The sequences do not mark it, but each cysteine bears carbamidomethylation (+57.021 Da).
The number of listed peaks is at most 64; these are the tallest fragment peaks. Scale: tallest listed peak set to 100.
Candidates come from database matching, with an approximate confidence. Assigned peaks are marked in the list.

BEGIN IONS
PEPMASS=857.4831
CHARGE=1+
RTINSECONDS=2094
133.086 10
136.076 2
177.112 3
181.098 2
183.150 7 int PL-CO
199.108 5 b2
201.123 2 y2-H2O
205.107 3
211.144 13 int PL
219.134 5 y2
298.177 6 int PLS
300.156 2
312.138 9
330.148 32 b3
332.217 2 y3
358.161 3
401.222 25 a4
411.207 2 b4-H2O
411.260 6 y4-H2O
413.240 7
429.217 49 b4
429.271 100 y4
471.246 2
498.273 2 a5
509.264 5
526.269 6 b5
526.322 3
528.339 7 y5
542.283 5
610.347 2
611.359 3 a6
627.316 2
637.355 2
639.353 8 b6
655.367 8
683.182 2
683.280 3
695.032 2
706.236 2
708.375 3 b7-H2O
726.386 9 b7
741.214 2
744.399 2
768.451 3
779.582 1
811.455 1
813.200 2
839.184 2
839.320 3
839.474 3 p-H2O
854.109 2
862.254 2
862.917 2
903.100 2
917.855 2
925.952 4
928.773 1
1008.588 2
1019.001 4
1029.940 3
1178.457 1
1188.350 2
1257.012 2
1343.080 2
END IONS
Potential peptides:
* PTMVPLSL, 99%
PTMs: none | Calculated monoisotopic mass: 856.4728 Da | Error: +3.5 ppm | Matched intensity: 70% | Backbone bonds with an ion: 6 of 7 | Organism: Homo sapiens | Residues whose order the peaks leave open: P1-T2

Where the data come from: The biological material was derived from Homo sapiens. Conditions of this sample: strain: A375; material: melanoma cells; extract: MHC class I immunopeptides (mild acid elution); method: Orbitrap Astral, data dependent acquisition. Protease digestion: not performed. Precursors were fragmented using HCD.